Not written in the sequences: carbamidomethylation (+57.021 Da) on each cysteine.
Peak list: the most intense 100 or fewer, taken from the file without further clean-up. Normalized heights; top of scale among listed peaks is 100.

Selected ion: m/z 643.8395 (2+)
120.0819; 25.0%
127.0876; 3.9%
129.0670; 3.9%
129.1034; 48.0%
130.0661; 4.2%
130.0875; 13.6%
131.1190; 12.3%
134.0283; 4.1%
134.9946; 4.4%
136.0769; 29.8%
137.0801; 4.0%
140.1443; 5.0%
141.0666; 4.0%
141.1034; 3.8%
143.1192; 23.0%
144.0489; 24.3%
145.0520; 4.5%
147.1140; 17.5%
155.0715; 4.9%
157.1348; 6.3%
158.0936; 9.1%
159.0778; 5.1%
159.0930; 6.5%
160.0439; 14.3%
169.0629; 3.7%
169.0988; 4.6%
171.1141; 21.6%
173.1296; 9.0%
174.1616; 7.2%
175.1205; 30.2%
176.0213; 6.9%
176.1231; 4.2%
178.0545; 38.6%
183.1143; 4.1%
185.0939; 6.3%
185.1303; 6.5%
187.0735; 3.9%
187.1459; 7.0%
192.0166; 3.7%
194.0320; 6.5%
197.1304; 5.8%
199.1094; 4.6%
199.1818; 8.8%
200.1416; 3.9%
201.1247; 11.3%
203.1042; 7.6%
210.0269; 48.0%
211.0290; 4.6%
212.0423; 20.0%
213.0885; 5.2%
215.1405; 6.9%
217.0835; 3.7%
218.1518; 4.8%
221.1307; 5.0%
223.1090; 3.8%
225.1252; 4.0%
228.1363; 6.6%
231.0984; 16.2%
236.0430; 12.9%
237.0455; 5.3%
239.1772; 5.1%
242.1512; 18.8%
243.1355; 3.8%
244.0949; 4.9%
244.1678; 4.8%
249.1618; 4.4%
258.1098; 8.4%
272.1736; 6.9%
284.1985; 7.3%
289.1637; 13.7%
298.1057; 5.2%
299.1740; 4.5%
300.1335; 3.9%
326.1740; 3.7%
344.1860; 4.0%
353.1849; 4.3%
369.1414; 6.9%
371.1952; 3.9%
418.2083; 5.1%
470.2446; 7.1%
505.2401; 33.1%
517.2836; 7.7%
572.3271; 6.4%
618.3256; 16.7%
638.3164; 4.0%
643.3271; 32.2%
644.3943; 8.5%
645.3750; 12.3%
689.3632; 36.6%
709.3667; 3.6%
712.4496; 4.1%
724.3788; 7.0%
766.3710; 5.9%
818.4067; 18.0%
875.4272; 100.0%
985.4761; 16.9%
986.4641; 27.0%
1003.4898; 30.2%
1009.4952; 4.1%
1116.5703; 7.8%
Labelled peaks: 175.1205: y1 +R | 289.1637: y3 +GG | 418.2083: y4 +E | 505.2401: y5 +S | 618.3256: y6 +L | 689.3632: y7 +A | 818.4067: y8 +E | 875.4272: y9 +G | 1003.4898: y10 +Q | 1116.5703: y11 +L | 171.1141: b2 +GL | 284.1985: b3 +L | 158.0936: y1-NH3 | 985.4761: y10-H2O | 986.4641: y10-NH3 | 143.1192: a2 | 244.0949: internal-EGG | 258.1098: internal-GEA | 299.1740: internal-LQG | 371.1952: internal-GEAL | 176.1231: y1 iso1
Hits:
1) GLLQGEALSEGGR (very high, 99%)
Elemental formula: C53H91N17O20; Calculated mass: 1285.6626 Da; Precursor mass error: +1.4 ppm; Share of listed intensity explained: 37%; Backbone bonds with an ion: 10 of 12; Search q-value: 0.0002; From protein: Caskin-2 (CASKIN2, Q8WXE0); Protein positions: 625-637; Taxon: Homo sapiens; Neutral mass: 1285.664 Da; Order not fixed by the main ion series: G1-L2

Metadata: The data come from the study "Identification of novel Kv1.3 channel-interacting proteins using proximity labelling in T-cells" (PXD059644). The sample under study is from Homo sapiens. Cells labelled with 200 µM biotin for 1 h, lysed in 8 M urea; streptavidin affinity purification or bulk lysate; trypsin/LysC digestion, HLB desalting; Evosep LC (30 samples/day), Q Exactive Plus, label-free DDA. Experimental condition: strain: Jurkat clone E6-1; material: cells; medium: RPMI-1640 with 10% FBS. Cleavage enzyme: trypsin. Where isotope peaks gave a fragment's charge, it was converted to its singly charged m/z.